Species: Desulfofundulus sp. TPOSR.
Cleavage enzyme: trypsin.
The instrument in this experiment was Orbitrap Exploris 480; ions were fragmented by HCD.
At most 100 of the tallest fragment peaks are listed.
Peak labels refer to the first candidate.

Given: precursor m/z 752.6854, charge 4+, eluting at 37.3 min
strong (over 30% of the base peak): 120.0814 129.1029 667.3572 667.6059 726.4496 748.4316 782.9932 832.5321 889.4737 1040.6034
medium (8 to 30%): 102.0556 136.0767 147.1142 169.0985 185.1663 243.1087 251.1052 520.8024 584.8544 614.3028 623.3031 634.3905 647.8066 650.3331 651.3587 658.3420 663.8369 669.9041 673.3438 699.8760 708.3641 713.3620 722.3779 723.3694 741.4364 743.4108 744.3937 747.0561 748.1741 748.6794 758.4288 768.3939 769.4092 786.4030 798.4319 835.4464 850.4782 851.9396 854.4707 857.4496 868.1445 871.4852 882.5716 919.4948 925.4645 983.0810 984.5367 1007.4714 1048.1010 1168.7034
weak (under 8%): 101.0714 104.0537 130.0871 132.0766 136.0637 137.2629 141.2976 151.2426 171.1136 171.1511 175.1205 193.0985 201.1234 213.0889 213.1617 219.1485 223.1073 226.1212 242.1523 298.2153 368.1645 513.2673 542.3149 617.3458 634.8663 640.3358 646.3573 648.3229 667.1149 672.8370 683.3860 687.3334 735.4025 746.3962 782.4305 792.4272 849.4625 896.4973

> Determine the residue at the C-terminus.
Lysine, written K.

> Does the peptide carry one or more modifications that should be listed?
Modifications to report: none.

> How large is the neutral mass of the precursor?
3006.712 Da, calculated as (m/z − 1.00728) × 4.

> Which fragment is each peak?
147.1142 y1 +K
617.3458 y5
1040.6034 y9
520.8024 y9++
1168.7034 y10 +K
584.8544 y10++
634.3905 y11++ +V
669.9041 y12++ +A
726.4496 y13++ +L
782.9932 y14++ +I
832.5321 y15++ +V
983.0810 y18++ +SDV
741.4364 y20+++ +KE
687.3334 b6
786.4030 b7 +V
623.3031 b11++
672.8370 b12++ +V
722.3779 b13++ +V
835.4464 b15++ +IL
984.5367 b18++ +AVK
129.1029 y1-H2O
130.0871 y1-NH3
768.3939 b7-H2O
896.4973 b8-H2O
513.2673 b9-H2O++
614.3028 b11-H2O++
663.8369 b12-H2O++
713.3620 b13-H2O++
102.0556 a1
748.1741 precursor-H2O++++
748.4316 precursor-NH3++++
298.2153 internal ILA
101.0714 Imm-Q
673.3438 b12++ M+1
748.6794 precursor-NH3++++ M+1

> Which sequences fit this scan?
ESNKDLVKESDVVILAVKPQVVEEVLK (99%)

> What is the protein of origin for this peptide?
Pyrroline-5-carboxylate reductase (proC, A0A1M6CFV4, Desulfofundulus thermosubterraneus), residues 57 to 83.

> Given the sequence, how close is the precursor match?
The m/z should be 752.6786 in theory, so the error is +9.0 ppm.

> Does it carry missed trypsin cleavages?
The peptide has 2, after K4 and K8.

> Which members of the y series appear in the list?
y1, y5, y9, y10, y11, y12, y13, y14, y15, y18 and y20.